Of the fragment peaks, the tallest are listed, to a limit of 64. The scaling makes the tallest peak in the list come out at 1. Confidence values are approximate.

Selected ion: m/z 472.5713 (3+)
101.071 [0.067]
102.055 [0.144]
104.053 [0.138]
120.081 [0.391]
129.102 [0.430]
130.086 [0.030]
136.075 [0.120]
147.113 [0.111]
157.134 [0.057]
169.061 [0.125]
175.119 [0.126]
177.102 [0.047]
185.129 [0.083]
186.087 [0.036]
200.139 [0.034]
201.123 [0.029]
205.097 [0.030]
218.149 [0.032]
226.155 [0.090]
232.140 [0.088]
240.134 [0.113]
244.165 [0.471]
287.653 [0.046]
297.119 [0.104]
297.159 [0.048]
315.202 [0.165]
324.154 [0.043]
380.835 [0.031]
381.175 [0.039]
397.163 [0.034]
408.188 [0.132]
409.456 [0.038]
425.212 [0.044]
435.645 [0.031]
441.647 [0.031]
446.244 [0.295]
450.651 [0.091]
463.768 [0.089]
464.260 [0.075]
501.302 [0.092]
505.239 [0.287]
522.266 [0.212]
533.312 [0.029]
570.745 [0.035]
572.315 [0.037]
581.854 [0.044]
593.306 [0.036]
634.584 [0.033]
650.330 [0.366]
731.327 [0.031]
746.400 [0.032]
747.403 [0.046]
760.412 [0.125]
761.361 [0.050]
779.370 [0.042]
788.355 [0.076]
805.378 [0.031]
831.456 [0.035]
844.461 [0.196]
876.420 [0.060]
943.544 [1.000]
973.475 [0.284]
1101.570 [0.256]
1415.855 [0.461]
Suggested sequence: EGQKPPEGFMAPK - near certain, 99%
Theoretical neutral mass: 1414.6915 Da | Explained intensity: 52% | Bond coverage: 10 of 12 | Protein: Bifunctional 3'-phosphoadenosine 5'-phosphosulfate synthase 1 (PAPSS1, O43252) | Organism: Homo sapiens | Order not fixed by the main ion series: E1-Q3
Matched peaks: 101.071 [imm. Q], 102.055 [a1], 104.053 [imm. M], 120.081 [imm. F], 129.102 [y1-H2O], 130.086 [y1-NH3], 147.113 [y1], 169.061 [b2-H2O], 177.102 [internal GF-CO], 186.087 [internal GQ], 205.097 [internal GF], 226.155 [y2-H2O], 244.165 [y2], 297.119 [b3-H2O], 297.159 [y5++], 315.202 [y3], 324.154 [internal PPE], 381.175 [internal PPEG], 425.212 [b4-H2O], 446.244 [y4], 522.266 [b5-H2O], 593.306 [y5], 650.330 [y6], 761.361 [y7-H2O], 779.370 [y7], 805.378 [b8-H2O], 876.420 [y8], 973.475 [y9], 1101.570 [y10]

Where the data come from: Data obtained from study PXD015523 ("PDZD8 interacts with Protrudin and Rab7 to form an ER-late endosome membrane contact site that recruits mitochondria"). Sample organism: Homo sapiens. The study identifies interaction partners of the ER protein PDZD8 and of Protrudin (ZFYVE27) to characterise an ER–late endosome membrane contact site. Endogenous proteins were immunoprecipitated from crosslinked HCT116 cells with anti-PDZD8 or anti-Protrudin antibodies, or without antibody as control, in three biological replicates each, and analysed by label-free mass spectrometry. Digestion of the proteins employed trypsin. What were the spectra measured on? Q Exactive Plus. Peaks come from MaxQuant's processed lists, in which most multiply charged fragments are given as 1+.